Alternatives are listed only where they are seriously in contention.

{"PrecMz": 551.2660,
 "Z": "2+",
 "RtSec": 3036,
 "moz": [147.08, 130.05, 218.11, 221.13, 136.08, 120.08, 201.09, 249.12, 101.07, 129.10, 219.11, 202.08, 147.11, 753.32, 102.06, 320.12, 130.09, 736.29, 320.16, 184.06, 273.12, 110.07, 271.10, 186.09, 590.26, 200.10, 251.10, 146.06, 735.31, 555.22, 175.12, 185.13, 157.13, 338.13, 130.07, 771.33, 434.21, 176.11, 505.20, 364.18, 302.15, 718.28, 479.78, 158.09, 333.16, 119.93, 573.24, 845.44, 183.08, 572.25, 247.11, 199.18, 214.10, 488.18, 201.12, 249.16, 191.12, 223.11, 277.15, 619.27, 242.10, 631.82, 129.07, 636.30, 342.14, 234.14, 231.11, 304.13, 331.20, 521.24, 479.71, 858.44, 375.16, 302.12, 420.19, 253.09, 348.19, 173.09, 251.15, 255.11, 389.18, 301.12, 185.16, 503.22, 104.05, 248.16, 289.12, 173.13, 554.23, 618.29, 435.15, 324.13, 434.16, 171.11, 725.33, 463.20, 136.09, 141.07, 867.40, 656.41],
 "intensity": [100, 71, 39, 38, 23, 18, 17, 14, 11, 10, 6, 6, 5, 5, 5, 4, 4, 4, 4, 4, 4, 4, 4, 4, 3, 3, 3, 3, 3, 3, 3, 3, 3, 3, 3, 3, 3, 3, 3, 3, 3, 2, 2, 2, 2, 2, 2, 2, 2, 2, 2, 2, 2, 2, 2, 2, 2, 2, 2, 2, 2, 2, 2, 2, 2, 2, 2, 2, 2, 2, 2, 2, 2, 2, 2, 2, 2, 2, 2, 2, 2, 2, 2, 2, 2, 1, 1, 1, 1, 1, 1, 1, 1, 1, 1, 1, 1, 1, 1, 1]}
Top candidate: TFANSSYLAQ
Reliability: 99%
Mods: none
Elemental formula: C49H72N12O17
Calculated mass: 1100.5138 Da
Mass error: +3.3 ppm
Matched intensity: 76%
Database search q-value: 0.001
Organism: Homo sapiens
Order taken from the database: T1-F2, S6-Y7
Peak assignments: Imm-Q = 101.07 | Imm-F = 120.08 | y1-H2O = 129.07 | y1-NH3 = 130.05 | Imm-Y = 136.08 | y1 = 147.08 | internal LA-CO = 157.13 | internal AN-CO = 158.09 | internal LA = 185.13 | internal AN = 186.09 | internal FA-CO = 191.12 | y2-H2O = 200.10 | y2-NH3 = 201.09 | internal NS = 202.08 | y2 = 218.11 | internal FA = 219.11 | a2 = 221.13 | internal SY-CO = 223.11 | b2-H2O = 231.11 | b2 = 249.12 | internal YL-CO = 249.16 | internal SY = 251.10 | internal ANS-H2O = 255.11 | internal NSS-H2O = 271.10 | internal ANS = 273.12 | internal YL = 277.15 | internal NSS = 289.12 | b3-H2O = 302.15 | internal SSY-H2O = 320.12 | b3 = 320.16 | y3 = 331.20 | internal FAN = 333.16 | internal SSY = 338.13 | internal YLA = 348.19 | internal SYL = 364.18 | internal FANS = 420.19 | b4 = 434.21 | b5-H2O = 503.22 | b5 = 521.24 | b6-H2O = 590.26 | b7-H2O = 753.32 | b7 = 771.33 | b8-NH3 = 867.40

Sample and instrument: Species sampled: Homo sapiens. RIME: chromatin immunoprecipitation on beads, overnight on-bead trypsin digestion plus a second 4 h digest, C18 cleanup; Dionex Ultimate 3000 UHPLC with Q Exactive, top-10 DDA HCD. Digestion protease: trypsin. Peptides were fragmented with HCD and the spectra were recorded on Q Exactive.